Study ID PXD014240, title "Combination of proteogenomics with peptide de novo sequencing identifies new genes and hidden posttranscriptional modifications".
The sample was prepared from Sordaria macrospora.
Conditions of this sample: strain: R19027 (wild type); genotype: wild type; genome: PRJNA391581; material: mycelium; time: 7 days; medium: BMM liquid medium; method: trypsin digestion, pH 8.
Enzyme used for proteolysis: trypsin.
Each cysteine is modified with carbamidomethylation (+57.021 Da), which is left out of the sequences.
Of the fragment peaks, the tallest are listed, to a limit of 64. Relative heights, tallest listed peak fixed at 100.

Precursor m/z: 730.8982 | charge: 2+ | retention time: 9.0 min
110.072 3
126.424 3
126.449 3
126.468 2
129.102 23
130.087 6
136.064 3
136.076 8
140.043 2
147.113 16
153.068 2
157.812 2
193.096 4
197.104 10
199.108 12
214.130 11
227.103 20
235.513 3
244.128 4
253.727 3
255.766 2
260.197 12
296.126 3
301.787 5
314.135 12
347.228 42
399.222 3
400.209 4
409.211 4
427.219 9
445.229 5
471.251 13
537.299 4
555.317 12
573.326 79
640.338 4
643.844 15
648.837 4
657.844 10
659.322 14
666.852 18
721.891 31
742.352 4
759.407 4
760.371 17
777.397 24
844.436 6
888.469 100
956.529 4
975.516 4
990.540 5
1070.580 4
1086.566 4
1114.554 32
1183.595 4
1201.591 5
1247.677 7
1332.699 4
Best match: GRWASTTKPESLK
Confidence in the match: high
Formula: C64H105N19O20
Share of listed intensity explained: 77%
Cleavages seen: 9 of 12
Protein match: Glutathione peroxidase (SMACR_06594, A0A8S8ZXK0)
Residues: 203-215
Precursor neutral mass: 1459.782 Da
Order not fixed by the main ion series: G1-R2, S5-T6, P9-E10
Interpreted peaks:
129.102: y1-H2O
130.087: y1-NH3
147.113: y1
197.104: b2-NH3
199.108: internal-PE-CO
214.130: b2
227.103: internal-PE
260.197: y2
296.126: internal-PES-H2O
314.135: internal-PES
347.228: y3
400.209: b3
427.219: internal-PESL
471.251: b4
555.317: y5-H2O
573.326: y5
648.837: b12-H2O 2+
657.844: b12 2+
659.322: b6
721.891: parent-H2O 2+
742.352: b7-H2O
760.371: b7
888.469: b8
990.540: y9
1086.566: a10
1114.554: b10
1183.595: b11-H2O
1201.591: b11
1247.677: y11